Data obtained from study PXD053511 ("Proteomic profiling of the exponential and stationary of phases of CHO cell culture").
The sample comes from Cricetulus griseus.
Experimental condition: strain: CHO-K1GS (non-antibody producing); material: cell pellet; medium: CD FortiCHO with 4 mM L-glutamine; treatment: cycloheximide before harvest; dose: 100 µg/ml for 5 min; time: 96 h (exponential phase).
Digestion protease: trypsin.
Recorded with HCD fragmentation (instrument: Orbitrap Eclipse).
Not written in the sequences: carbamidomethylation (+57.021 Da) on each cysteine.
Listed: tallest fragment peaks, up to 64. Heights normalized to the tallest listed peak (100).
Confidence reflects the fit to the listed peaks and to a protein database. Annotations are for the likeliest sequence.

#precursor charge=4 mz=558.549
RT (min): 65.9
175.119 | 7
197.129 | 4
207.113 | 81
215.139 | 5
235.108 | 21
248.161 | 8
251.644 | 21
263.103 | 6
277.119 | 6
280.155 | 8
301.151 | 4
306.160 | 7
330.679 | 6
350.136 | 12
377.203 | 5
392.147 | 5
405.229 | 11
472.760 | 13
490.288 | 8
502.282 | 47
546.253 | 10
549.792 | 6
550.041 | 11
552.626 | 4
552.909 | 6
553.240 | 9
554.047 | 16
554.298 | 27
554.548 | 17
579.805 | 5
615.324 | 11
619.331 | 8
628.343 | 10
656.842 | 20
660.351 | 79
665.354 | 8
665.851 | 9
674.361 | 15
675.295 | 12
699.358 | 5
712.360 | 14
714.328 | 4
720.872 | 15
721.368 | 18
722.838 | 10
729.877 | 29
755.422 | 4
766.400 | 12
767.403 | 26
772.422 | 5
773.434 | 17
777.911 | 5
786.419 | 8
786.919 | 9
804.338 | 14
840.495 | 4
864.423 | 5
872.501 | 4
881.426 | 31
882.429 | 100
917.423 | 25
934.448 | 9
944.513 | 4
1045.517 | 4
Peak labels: 175.119 = y1 | 197.129 = int. PV | 215.139 = int. LT | 251.644 = y4++ | 280.155 = y5++ | 301.151 = b3 | 306.160 = y2 | 330.679 = y6++ | 405.229 = y3 | 502.282 = y4 | 546.253 = b6 | 554.047 = precursor-H2O++++ | 554.298 = precursor-NH3++++ | 554.548 = precursor-NH3++++ isotope | 579.805 = b11++ | 615.324 = b12++ | 656.842 = b13-H2O++ | 660.351 = y6 | 665.851 = b13++ | 675.295 = b7 | 720.872 = b14-H2O++ | 721.368 = b14-NH3++ | 729.877 = b14++ | 755.422 = y7-H2O | 773.434 = y7 | 777.911 = b15-NH3++ | 786.419 = b15++ | 786.919 = b15++ isotope | 804.338 = b8 | 917.423 = b9 | 1045.517 = b10
Best candidate: KGDSSAEELKLATQLTGPVMR - 0.99
Chemical formula: C94H163N27O33S | Calculated monoisotopic mass: 2230.1627 Da | Explained intensity: 50% | Observed mass: 2230.167 Da
Probable co-eluting peptide: SFDFEIETK/2 at m/z 558.27, with 235.108 = b2 | 248.161 = y2 | 350.136 = b3 | 377.203 = y3 | 490.288 = y4 | 619.331 = y5 | 766.400 = y6 | 881.426 = y7